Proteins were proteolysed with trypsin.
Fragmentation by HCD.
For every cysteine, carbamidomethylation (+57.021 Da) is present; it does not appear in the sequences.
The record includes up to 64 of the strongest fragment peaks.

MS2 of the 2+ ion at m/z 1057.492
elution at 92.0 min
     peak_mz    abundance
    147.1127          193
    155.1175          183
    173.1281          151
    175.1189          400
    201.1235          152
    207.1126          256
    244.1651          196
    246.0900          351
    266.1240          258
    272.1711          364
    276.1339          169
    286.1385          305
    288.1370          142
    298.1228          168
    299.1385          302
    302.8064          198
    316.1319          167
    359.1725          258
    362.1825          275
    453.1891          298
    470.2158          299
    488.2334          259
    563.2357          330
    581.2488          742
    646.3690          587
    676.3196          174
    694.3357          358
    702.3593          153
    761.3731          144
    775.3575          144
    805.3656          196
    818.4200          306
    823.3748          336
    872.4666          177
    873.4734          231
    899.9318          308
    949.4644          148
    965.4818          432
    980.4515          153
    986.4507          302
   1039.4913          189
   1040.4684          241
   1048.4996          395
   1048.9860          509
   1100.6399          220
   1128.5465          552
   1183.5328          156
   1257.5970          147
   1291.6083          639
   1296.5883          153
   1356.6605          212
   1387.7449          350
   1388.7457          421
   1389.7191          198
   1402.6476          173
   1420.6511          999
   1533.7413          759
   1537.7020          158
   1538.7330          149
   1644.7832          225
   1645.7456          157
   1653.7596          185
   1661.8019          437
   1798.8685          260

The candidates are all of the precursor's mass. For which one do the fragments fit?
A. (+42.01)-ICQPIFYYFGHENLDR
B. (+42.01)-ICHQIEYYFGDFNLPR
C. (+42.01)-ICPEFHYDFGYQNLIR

The answer is B. Ion types: b and y; matched: 4 for A, 19 for B and 4 for C.

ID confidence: 90%
Assignments:
  175.12 y1
  272.17 y2
  646.37 y5
  818.42 y7
  965.48 y8
  1128.55 y9
  1291.61 y10
  1420.65 y11
  1533.74 y12
  1661.80 y13
  1798.87 y14
  899.93 y14²⁺
  316.13 b2
  453.19 b3
  581.25 b4
  694.34 b5
  823.37 b6
  986.45 b7
  1296.59 b9
  1402.65 y11-H2O
  1644.78 y13-NH3
  298.12 b2-H2O
  563.24 b4-H2O
  676.32 b5-H2O
  805.37 b6-H2O
  288.14 a2
  1048.50 p-H2O²⁺
  1048.99 p-NH3²⁺
  266.12 internal-HQ